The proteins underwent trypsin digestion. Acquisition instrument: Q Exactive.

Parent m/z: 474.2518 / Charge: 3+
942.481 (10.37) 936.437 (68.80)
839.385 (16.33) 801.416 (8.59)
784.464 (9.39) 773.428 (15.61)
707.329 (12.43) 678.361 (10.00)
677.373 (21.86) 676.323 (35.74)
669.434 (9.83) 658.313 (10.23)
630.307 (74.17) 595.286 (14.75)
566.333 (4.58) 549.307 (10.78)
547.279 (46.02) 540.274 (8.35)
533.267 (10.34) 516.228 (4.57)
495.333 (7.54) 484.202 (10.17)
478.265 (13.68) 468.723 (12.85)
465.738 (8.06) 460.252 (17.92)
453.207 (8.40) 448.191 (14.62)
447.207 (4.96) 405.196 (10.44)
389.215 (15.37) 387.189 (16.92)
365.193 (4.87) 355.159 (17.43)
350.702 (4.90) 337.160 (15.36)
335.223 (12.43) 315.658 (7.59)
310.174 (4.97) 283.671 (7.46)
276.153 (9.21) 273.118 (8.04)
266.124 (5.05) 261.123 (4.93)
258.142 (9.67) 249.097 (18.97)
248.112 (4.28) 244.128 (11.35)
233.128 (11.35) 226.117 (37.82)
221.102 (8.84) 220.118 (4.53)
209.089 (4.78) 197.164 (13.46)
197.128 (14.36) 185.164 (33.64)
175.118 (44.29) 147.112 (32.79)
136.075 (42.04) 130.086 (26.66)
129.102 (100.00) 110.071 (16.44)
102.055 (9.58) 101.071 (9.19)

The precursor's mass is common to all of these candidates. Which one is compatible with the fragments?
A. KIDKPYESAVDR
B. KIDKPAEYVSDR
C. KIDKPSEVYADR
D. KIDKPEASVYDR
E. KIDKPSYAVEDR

KIDKPYESAVDR, candidate A.

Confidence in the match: high, 99%
What each peak is:
- Imm-E, 102.055
- Imm-Y, 136.075
- y1+, 175.118
- int. SAV, 258.142
- y2-NH3+, 273.118
- int. ESAV, 387.189
- y3+, 389.215
- y4+, 460.252
- y8++, 468.723
- y5+, 547.279
- y6-H2O+, 658.313
- y6+, 676.323
- y7+, 839.385
- y8+, 936.437
Likely interfering peptide: LVQHAQIPQEEK (3+, m/z 473.92): y1+ 147.112, y2+ 276.153, y3+ 405.196, y5+ 630.307, b6+ 677.373, y8+ 942.481